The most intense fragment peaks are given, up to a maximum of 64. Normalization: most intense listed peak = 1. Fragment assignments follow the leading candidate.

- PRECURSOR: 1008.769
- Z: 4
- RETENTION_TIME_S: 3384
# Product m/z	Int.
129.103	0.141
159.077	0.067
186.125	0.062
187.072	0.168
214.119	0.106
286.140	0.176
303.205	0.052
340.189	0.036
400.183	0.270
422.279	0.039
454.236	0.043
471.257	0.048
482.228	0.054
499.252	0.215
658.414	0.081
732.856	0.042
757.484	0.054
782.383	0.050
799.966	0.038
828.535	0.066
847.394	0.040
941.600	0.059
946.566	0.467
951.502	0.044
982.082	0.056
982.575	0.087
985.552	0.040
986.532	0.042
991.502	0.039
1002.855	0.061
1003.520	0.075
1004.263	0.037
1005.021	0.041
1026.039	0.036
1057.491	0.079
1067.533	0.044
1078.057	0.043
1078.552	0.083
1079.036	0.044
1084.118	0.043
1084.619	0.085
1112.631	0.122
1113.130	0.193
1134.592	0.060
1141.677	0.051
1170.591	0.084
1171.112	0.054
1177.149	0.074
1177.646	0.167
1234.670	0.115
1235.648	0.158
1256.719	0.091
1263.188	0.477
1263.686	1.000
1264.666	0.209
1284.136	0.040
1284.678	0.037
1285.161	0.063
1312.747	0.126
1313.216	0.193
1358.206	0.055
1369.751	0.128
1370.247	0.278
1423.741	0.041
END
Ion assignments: y19^2+ (1026.039); b7 (782.383); b18^2+ (991.502); y1-H2O (129.103); prec-H2O^4+ (1004.263)
Rank 1: TFALYGEKTVAENIMEALTAAGYEGKDATEWALNLIK
Probability: 0.60
Precursor neutral mass: 4031.047 Da

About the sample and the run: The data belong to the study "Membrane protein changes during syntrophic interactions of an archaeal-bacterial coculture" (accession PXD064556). Species listed for the study: Nitratidesulfovibrio vulgaris str. Hildenborough and Methanococcus maripaludis S2. Sample details: treatment: monoculture; material: whole cells; medium: CCMA medium, anaerobic, 37 °C; time: stationary phase. Cleaved with trypsin. MS instrument: Orbitrap Exploris 480 | fragmentation: HCD.